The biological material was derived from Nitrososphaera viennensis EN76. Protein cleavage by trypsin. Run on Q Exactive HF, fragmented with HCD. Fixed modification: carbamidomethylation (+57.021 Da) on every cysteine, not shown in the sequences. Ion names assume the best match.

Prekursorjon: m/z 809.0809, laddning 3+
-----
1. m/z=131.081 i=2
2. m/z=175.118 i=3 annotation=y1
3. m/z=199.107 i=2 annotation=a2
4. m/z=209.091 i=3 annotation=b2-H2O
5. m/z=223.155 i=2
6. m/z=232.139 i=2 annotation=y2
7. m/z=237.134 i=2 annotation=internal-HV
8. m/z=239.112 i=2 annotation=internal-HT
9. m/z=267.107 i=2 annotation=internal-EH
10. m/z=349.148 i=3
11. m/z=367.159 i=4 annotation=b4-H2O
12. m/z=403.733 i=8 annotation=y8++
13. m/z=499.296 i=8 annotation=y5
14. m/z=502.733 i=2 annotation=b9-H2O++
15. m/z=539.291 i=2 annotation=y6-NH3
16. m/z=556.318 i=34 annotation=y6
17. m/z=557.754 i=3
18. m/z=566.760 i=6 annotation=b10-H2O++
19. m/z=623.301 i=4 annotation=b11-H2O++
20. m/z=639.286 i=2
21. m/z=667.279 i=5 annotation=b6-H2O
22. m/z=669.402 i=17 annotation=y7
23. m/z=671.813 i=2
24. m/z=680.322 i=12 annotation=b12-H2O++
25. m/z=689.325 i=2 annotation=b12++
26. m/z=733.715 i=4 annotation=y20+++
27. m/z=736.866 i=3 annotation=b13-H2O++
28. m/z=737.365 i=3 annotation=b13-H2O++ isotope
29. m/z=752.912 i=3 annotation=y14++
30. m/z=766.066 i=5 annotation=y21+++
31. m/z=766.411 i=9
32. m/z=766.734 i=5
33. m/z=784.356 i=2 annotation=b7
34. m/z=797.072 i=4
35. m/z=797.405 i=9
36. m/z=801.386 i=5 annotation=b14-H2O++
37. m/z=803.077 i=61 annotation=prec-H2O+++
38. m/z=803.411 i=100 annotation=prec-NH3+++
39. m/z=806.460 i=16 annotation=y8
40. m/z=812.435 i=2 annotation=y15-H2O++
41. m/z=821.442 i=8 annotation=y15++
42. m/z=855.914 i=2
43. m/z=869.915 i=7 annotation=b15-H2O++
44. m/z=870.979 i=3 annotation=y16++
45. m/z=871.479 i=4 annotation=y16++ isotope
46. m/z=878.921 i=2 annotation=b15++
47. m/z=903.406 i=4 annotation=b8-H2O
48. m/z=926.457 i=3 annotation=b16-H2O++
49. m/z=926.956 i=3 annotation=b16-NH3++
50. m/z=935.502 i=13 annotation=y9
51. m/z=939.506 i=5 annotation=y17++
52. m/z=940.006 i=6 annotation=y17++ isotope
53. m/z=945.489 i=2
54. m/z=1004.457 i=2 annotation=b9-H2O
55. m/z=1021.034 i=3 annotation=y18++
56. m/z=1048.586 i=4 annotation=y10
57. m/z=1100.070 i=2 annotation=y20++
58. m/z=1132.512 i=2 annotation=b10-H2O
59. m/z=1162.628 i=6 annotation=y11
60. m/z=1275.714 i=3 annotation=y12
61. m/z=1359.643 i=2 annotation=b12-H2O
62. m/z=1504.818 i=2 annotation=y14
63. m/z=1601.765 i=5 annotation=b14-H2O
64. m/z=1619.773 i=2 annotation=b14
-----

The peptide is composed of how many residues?
Residues: 22.

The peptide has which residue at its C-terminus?
It is arginine (R).

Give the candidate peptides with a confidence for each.
EPGTYHVHTQLNIEHIGPGLGR
How sure: 99%
Other contenders: nothing close